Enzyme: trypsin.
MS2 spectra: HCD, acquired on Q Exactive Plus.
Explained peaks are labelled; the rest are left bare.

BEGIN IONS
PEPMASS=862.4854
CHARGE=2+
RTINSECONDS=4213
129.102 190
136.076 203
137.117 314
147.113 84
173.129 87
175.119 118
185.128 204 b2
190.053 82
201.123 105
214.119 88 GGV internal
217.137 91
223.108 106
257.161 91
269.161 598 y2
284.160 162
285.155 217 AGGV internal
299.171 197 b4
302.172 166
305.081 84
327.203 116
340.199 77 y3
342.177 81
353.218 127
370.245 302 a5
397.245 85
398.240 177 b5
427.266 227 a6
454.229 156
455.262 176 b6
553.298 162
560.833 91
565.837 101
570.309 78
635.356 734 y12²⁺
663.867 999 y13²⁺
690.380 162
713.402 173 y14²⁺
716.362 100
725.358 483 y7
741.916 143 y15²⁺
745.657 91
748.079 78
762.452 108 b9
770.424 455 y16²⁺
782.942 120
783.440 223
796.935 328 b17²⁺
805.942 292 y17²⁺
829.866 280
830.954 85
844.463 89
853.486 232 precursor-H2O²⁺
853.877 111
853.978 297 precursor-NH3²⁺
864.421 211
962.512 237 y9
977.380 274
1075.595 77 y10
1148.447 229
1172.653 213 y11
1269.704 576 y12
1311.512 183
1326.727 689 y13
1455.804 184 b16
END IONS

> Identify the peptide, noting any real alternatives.
1) LAGGVGPPLTK(+8)PNSSAHL 99%

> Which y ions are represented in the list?
y2, y3, y7, y9, y10, y11, y12, y13, y14, y15, y16 and y17.

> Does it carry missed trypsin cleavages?
Count: 0.

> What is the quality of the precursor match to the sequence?
Computed m/z 862.4827, giving +3.1 ppm error.